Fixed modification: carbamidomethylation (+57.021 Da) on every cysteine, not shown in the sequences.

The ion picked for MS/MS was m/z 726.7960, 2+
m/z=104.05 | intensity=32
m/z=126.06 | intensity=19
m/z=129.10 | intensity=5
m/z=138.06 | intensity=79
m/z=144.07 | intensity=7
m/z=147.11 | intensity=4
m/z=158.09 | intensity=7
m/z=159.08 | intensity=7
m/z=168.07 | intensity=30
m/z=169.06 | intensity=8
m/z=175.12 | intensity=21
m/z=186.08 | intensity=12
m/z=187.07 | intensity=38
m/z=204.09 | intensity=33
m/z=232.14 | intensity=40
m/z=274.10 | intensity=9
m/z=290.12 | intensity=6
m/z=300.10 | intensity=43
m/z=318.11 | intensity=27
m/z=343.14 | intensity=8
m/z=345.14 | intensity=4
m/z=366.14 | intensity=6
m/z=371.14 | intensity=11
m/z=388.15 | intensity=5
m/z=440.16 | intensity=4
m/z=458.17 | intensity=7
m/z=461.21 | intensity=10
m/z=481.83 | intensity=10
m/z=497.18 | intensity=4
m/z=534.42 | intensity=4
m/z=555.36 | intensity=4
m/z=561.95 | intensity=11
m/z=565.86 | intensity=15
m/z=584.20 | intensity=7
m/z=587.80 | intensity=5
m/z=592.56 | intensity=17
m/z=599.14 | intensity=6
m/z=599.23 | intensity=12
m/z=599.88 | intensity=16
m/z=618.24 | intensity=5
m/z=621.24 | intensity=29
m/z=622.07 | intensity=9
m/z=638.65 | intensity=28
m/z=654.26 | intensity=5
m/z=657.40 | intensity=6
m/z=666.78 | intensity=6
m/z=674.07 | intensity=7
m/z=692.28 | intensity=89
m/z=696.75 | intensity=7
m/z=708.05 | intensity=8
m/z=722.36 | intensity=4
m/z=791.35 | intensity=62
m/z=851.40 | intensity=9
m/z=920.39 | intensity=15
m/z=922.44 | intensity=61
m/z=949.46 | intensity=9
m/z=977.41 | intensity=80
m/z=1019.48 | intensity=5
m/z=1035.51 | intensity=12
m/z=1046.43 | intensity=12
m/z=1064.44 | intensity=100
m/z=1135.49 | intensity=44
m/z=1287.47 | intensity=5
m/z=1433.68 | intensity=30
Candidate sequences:
1. EGMASGEVACNDGR	almost certain
Mods: only the fixed ones | Mass error: +0.4 ppm | Explained intensity: 56% | Backbone bonds with an ion: 11 of 13 | Source protein: T. brucei spp.-specific protein (Tb07.8P12.680, Q57U07) | Position in protein: 274-287 | Observed mass: 1451.577 Da | Order not fixed by the main ion series: E1-G2, N11-D12
Explained peaks: 104.05: immonium M, 158.09: y1-NH3, 159.08: a2, 169.06: b2-H2O, 175.12: y1, 187.07: b2, 232.14: y2, 274.10: internal SGE, 290.12: a3, 300.10: b3-H2O, 318.11: b3, 345.14: internal ASGE, 371.14: b4-H2O, 458.17: b5-H2O, 461.21: y4, 621.24: y5, 692.28: y6, 791.35: y7, 920.39: y8, 977.41: y9, 1046.43: y10-H2O, 1064.44: y10, 1135.49: y11

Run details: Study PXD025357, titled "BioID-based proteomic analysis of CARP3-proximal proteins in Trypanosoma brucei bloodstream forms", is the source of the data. The sample analysed here came from Trypanosoma brucei. Sample details: material: cells; time: bloodstream form. Protease used: trypsin. What were the spectra measured on? Q Exactive. Where isotope peaks gave a fragment's charge, it was converted to its singly charged m/z.